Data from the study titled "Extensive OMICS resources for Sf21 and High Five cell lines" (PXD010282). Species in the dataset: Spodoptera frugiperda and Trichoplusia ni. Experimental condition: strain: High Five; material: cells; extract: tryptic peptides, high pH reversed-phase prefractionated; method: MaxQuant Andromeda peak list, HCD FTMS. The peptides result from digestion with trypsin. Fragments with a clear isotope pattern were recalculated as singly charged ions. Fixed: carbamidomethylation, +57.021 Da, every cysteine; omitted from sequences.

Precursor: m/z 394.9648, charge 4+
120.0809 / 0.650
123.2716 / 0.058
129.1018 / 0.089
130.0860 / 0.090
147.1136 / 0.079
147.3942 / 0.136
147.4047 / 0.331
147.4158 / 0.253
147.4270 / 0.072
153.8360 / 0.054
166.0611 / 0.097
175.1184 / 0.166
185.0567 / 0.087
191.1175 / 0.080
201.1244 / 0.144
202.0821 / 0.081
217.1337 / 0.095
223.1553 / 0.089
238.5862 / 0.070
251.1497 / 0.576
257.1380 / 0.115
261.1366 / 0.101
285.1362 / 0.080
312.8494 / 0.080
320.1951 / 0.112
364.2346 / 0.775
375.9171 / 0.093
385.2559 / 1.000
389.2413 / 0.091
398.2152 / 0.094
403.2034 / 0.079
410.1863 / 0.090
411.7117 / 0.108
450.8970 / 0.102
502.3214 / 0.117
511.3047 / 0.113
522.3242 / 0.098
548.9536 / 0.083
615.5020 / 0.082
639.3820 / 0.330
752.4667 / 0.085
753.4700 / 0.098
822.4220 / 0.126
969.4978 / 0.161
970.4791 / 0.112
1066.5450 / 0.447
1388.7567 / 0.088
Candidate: LLHFPFADNHPIR (confidence 99%)
Modifications: none | Chemical formula: C75H109N21O17 | Calculated monoisotopic mass: 1575.8310 Da | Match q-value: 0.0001 | Protein match: Autophagy-related protein 13 (LOC113499297, A0A7E5W5M2) | Position in protein: 334-346 | Observed mass: 1575.830 Da
Fragment matches:
175.1184: y1
385.2559: y3
522.3242: y4
822.4220: y7
411.7117: y7++
969.4978: y8
1066.5450: y9
450.8970: y11+++
364.2346: b3
511.3047: b4
403.2034: y7-NH3++
223.1553: int(LH-CO)
251.1497: int(LH)
257.1380: int(HF-CO)
285.1362: int(HF)
120.0809: imm(F)